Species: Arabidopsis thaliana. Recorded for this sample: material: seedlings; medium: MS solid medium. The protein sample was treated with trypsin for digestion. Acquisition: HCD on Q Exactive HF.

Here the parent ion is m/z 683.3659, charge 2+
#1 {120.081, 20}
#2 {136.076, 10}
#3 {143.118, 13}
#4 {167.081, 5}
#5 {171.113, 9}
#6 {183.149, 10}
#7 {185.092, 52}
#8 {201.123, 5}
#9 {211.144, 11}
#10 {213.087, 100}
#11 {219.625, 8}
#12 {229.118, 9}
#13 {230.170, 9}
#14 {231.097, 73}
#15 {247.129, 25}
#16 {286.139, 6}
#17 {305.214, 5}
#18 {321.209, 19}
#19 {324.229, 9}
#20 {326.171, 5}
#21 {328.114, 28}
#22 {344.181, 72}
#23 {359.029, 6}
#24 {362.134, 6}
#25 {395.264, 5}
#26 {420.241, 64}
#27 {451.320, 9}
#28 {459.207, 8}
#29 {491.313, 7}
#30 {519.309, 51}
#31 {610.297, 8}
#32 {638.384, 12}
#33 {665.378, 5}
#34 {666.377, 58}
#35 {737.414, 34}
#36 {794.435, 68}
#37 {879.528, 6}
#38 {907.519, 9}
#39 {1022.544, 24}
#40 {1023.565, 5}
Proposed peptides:
  (+304.21)-DVFAGIDPDL, 99%
Chemical formula: C56[13C]7H97N11[15N]2O20 | Theoretical neutral mass: 1364.7148 Da | Error: +1.8 ppm | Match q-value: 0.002 | Organism: Arabidopsis thaliana | Observed mass: 1364.717 Da
Peak identities:
- 120.08: imm. F
- 143.12: internal GI-CO
- 171.11: internal GI
- 185.09: internal DP-CO
- 213.09: internal DP
- 229.12: y2-H2O
- 247.13: y2
- 286.14: internal GID
- 305.21: cleaved tag
- 326.17: y3-H2O
- 328.11: internal DPD
- 344.18: y3
- 420.24: b1
- 459.21: y4
- 491.31: a2
- 519.31: b2
- 638.38: a3
- 666.38: b3
- 737.41: b4
- 794.44: b5
- 879.53: a6
- 907.52: b6
- 1022.54: b7